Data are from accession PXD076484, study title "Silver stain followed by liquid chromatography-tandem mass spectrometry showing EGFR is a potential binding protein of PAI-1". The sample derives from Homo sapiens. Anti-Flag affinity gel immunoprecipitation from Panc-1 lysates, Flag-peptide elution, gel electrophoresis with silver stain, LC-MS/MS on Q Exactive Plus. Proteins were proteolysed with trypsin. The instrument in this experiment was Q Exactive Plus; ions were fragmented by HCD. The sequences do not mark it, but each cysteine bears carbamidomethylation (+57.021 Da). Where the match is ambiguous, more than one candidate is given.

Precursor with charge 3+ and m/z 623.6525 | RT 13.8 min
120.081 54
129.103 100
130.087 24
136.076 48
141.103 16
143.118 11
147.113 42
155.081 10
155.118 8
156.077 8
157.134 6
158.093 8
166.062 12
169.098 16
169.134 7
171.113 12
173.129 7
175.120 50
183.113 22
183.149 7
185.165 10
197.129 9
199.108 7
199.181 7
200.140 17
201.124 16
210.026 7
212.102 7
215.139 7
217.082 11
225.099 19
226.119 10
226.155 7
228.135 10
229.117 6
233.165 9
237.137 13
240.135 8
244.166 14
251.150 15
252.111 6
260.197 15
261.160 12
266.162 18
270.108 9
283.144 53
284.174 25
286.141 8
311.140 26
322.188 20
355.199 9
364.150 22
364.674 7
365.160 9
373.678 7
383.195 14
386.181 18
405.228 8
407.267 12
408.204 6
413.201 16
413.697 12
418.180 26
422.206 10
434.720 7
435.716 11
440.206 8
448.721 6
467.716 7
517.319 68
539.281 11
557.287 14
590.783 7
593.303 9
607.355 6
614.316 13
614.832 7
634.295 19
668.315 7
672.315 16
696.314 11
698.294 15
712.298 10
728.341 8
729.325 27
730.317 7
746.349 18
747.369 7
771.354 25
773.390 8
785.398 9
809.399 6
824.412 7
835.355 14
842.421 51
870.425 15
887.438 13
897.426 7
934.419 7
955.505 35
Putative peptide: QVKEM(ox)NPALGIDCLHK
Probability correct: 0.99
Chemical formula: C79H133N23O25S2 | Monoisotopic mass: 1867.9284 Da | Error: +3.9 ppm | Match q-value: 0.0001 | Protein match: T-complex protein 1 subunit epsilon (CCT5, P48643) | Position in protein: 481-496 | Taxon: Homo sapiens | Neutral mass: 1867.936 Da
Annotation: {"y(1)-H2O": 129.103, "y(1)-NH3": 130.087, "y(1)": 147.113, "a(2)": 200.140, "b(2)": 228.135, "y(2)-H2O": 266.162, "y(2)": 284.174, "int(GID)": 286.141, "b(6)-H2O++": 364.674, "b(6)++": 373.678, "b(7)-H2O++": 413.201, "b(7)-NH3++": 413.697, "b(7)++": 422.206, "b(8)-H2O++": 448.721, "y(4)-H2O": 539.281, "y(4)": 557.287, "y(5)": 672.315, "b(6)-H2O": 728.341, "b(6)-NH3": 729.325, "b(6)": 746.349, "y(6)": 785.398, "y(7)-H2O": 824.412, "y(7)": 842.421, "y(8)": 955.505}